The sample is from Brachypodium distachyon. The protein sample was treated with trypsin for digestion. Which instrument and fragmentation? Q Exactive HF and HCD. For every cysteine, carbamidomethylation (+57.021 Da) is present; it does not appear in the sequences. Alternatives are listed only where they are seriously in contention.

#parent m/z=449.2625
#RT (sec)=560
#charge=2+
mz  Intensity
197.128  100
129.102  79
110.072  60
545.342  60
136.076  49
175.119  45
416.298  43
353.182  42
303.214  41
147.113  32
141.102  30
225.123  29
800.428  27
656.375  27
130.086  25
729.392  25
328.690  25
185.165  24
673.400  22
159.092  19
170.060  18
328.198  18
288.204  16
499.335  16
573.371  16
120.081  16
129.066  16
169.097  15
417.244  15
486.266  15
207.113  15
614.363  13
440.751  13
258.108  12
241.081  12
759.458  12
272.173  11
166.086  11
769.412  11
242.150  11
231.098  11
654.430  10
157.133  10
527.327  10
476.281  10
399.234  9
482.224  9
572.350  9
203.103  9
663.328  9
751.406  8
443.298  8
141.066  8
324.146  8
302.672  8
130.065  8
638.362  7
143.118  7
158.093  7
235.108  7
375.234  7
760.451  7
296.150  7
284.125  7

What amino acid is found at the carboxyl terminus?
K (lysine).

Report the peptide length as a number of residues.
The peptide is 7 residues long.

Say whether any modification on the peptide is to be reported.
Yes, this peptide carries cyclisation to pyroglutamate on the N-terminus.

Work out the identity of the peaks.
  197.128 a2
  129.102 y1-H2O
  545.342 y4
  416.298 y3
  353.182 b3
  303.214 y2
  147.113 y1
  225.123 b2
  656.375 y5-NH3
  130.086 y1-NH3
  328.690 y5-NH3++
  673.400 y5
  328.198 y5-H2O++
  207.113 b2-H2O
  440.751 precursor-NH3++
  258.108 internal QE
  242.150 internal LQ
  527.327 y4-H2O
  399.234 internal EIR
  482.224 b4
  751.406 b6

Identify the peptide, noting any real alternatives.
(pyro)-QLQEIRK
ID confidence: secure, 99%

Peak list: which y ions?
y1, y2, y3, y4 and y5.

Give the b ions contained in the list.
b2, b3, b4 and b6.

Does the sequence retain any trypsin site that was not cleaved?
Missed after R6; count 1.

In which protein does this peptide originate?
60S acidic ribosomal protein P0 (LOC104583534, I1I0P9), residues 40 to 46.